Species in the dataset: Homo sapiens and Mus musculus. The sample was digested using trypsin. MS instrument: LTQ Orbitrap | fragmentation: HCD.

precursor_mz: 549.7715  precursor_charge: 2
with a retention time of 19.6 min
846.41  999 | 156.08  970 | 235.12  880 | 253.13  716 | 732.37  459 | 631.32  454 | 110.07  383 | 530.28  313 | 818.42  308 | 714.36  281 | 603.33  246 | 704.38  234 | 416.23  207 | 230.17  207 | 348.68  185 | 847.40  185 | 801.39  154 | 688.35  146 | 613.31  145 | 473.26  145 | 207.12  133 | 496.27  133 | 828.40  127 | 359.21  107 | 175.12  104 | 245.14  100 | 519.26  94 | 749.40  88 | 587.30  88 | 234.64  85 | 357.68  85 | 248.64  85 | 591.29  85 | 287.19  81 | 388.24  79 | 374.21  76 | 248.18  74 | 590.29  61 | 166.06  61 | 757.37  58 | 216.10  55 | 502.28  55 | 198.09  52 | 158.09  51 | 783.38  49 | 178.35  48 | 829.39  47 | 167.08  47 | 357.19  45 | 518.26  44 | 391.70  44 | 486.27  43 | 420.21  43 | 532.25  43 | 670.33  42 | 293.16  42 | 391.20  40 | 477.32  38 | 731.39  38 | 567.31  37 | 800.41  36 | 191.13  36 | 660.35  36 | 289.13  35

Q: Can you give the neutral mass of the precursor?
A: Multiplying (m/z − 1.00728) by 2 gives a neutral mass of 1097.528 Da.

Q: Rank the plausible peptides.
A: [TMT6plex]-GEGGTTNPH (confidence 0.99)

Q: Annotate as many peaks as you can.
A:
ion	m/z
immonium H	110.07
y1	156.08
internal-TN-18	198.09
internal-TN	216.10
whole tag	230.17
y2-18	235.12
y2	253.13
b1	287.19
a2	388.24
b2	416.23
b3	473.26
a4	502.28
b4	530.28
a5	603.33
b5-18	613.31
b5	631.32
a6	704.38
b6-18	714.36
b6	732.37
a7	818.42
b7-18	828.40
b7-17	829.39
b7	846.41